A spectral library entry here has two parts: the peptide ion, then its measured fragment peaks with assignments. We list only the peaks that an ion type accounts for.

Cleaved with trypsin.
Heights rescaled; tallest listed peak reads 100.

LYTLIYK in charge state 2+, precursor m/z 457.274
- 130.090 → 36.8 (y1-NH3)
- 147.118 → 45.3 (y1)
- 249.167 → 94.7 (a2)
- 310.168 → 69.6 (y2)
- 310.188 → 86.8 (y5-H2O²⁺)
- 328.226 → 43.0 (internal TLI)
- 360.189 → 100.0 (b3-H2O)
- 378.191 → 34.4 (b3)
- 423.262 → 34.4 (y3)
- 536.349 → 34.4 (y4)
- 637.394 → 54.7 (y5)
Confidence: 99%

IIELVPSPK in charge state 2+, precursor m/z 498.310
- 129.105 → 13.7 (y1-H2O)
- 147.116 → 11.9 (y1)
- 199.185 → 57.2 (a2)
- 226.155 → 12.3 (y2-H2O)
- 227.176 → 12.3 (b2)
- 244.168 → 100.0 (y2)
- 331.194 → 21.7 (y3)
- 410.243 → 29.7 (y4-H2O)
- 428.250 → 44.9 (y4)
- 527.312 → 14.7 (y5)
- 640.400 → 13.6 (y6)
- 769.442 → 15.3 (y7)
- 882.495 → 8.9 (y8)
Confidence: 99%

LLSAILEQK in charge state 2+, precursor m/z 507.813
- 199.184 → 100.0 (a2)
- 227.178 → 38.9 (b2)
- 243.137 → 20.9 (internal LE)
- 254.150 → 15.8 (internal LSA-H2O)
- 257.162 → 25.4 (y2-H2O)
- 258.112 → 7.9 (internal EQ)
- 258.147 → 48.5 (y2-NH3)
- 272.160 → 33.8 (internal LSA)
- 275.177 → 31.5 (y2)
- 296.199 → 11.3 (b3-H2O)
- 314.212 → 8.4 (b3)
- 367.239 → 12.4 (b4-H2O)
- 371.192 → 7.9 (internal LEQ)
- 385.250 → 19.2 (b4)
- 386.205 → 43.0 (y3-H2O)
- 386.223 → 10.2 (y7-NH3²⁺)
- 404.213 → 20.7 (y3)
- 500.275 → 8.9 (y4-NH3)
- 517.294 → 28.8 (y4)
- 630.366 → 18.6 (y5)
- 701.408 → 9.0 (y6)
- 788.457 → 53.2 (y7)
- 901.520 → 7.9 (y8)
Confidence: 99%